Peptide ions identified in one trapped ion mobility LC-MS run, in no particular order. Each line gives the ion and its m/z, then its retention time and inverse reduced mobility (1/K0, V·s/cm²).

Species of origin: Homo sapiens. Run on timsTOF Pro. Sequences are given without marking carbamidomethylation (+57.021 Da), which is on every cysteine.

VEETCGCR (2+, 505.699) RT 1.5 min; 1/K0 = 0.819
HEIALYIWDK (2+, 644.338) RT 59.6 min; 1/K0 = 0.957
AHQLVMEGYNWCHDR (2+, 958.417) RT 40.9 min; 1/K0 = 1.215
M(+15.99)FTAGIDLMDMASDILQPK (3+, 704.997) RT 106.5 min; 1/K0 = 0.946
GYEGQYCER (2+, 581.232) RT 20.7 min; 1/K0 = 0.889
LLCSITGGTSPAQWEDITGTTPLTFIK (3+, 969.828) RT 100.6 min; 1/K0 = 1.055
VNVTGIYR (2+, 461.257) RT 37.1 min; 1/K0 = 0.788
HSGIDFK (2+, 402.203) RT 17.3 min; 1/K0 = 0.779
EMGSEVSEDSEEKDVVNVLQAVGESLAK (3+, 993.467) RT 99.6 min; 1/K0 = 1.067
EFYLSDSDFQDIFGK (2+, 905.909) RT 92.4 min; 1/K0 = 1.143
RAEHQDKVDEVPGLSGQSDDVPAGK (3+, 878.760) RT 35.6 min; 1/K0 = 0.952
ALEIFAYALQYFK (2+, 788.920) RT 106.9 min; 1/K0 = 1.132
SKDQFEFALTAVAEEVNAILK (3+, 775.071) RT 109.9 min; 1/K0 = 0.926
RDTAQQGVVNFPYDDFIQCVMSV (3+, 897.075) RT 105.8 min; 1/K0 = 0.991
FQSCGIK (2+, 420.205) RT 19.8 min; 1/K0 = 0.786
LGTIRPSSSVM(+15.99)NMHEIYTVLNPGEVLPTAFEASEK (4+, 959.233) RT 85.3 min; 1/K0 = 1.211
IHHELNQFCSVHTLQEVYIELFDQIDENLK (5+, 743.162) RT 104.1 min; 1/K0 = 0.892
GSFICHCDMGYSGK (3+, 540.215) RT 32.9 min; 1/K0 = 0.810
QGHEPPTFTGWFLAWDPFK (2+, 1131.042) RT 105.2 min; 1/K0 = 1.252
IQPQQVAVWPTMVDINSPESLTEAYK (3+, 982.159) RT 93.6 min; 1/K0 = 1.069
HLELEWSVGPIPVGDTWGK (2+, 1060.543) RT 85.4 min; 1/K0 = 1.232
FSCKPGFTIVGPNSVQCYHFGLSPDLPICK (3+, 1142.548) RT 81.7 min; 1/K0 = 1.131
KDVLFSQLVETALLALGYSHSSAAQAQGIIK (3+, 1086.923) RT 108.1 min; 1/K0 = 1.262
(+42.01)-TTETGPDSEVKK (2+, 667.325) RT 22.9 min; 1/K0 = 0.948
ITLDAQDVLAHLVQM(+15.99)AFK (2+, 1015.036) RT 105.1 min; 1/K0 = 1.318
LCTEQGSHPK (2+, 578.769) RT 0.5 min; 1/K0 = 0.911